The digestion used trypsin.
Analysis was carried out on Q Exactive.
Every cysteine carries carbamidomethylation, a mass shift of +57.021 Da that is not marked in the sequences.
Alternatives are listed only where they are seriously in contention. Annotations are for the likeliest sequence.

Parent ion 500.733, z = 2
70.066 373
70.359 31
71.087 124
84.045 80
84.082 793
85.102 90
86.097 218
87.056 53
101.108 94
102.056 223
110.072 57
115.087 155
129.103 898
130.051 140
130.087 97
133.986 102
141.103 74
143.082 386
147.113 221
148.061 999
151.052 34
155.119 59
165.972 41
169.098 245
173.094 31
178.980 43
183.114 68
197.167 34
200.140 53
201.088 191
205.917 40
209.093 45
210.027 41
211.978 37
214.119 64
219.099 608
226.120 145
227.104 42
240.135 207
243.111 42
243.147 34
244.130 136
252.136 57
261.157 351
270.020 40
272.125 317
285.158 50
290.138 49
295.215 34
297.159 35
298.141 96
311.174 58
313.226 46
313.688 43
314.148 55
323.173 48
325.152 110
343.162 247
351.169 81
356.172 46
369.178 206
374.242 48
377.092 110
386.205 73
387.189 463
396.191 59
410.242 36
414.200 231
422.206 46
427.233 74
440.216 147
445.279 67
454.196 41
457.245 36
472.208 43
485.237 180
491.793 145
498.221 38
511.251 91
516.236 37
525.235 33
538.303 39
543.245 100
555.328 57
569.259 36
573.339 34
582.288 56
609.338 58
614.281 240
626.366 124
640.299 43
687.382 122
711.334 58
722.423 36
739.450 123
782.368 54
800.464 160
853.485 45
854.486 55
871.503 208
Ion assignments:
148.061  y1 +E
219.099  y2 +A
290.138  y3 +A
387.189  y4 +P
516.236  y5 +E
143.082  b2 +AA
272.125  b3 +E
343.162  b4 +A
414.200  b5 +A
485.237  b6 +A
614.281  b7 +E
711.334  b8 +P
782.368  b9 +A
130.051  y1-H2O
201.088  y2-H2O
369.178  y4-H2O
498.221  y5-H2O
569.259  y6-H2O
640.299  y7-H2O
325.152  b4-H2O
396.191  b5-H2O
115.087  a2
244.130  a3
386.205  a5
457.245  a6
141.103  PA-CO internal
169.098  PA internal
209.093  EP-H2O internal
214.119  AAA internal
227.104  EP internal
240.135  PAA internal
298.141  AEP internal
70.066  immonium P
84.045  immonium E-H2O
102.056  immonium E
Assignment: AAEAAAEPAAE
Match confidence: high, 99%
Calculated mass: 999.4509 Da
Residues the ladder does not order: none
Further peaks fit a co-eluting peptide: KALNQAINK (2+, m/z 500.30): y1 147.113, b2 200.140, y2 261.157, b3 313.226, y3 374.242, y4 445.279, b5 555.328, y5 573.339, b6 626.366, y6 687.382, b7 739.450, y7 800.464, y8 871.503